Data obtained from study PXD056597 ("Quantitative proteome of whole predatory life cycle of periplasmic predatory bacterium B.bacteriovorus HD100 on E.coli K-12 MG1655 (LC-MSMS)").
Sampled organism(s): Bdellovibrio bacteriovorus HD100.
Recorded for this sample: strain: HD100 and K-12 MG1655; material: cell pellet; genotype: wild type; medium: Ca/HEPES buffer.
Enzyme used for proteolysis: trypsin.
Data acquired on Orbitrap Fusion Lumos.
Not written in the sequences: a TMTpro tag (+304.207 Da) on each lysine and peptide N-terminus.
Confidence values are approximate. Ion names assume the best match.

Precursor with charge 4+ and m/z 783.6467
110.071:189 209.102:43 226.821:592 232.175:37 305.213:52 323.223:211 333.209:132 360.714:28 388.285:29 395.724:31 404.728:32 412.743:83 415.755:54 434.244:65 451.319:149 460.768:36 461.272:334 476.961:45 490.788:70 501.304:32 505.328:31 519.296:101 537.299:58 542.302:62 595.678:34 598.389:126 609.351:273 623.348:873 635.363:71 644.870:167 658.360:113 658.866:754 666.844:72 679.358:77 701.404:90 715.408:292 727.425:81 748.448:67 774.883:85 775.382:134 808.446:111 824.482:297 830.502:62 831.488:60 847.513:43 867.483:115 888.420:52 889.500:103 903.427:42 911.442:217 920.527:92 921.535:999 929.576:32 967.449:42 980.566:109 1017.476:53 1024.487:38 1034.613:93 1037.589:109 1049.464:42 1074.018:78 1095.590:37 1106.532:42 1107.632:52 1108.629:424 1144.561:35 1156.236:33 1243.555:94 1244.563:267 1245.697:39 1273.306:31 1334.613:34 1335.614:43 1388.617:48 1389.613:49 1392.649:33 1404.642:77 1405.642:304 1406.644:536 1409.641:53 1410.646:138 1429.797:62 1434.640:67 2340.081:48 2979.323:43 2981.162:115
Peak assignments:
mz,ion
911.442,y15²⁺
1049.464,y17²⁺
775.382,y19³⁺
537.299,b2
808.446,b5
921.535,b6
1034.613,b7
1334.613,y11-H2O
1335.614,y11-NH3
967.449,y16-NH3²⁺
1017.476,y17-CH4SO²⁺
519.296,b2-H2O
1392.649,b22-NH3²⁺
110.071,imm. H
305.213,intact tag
Suggested sequence: MTIGTILM[Oxidation]EPMQIHNIGENNNERR
Probability: 0.55
Observed mass: 3130.558 Da
Likely co-fragmented peptide: TVNTFLGAHALPPEFK, charge 3, m/z 784.12; its peaks: y1 451.319, b2 505.328, y3 727.425, y4 824.482, b5 867.483, b6 980.566, b7 1037.589, b8 1108.629, b11 1429.797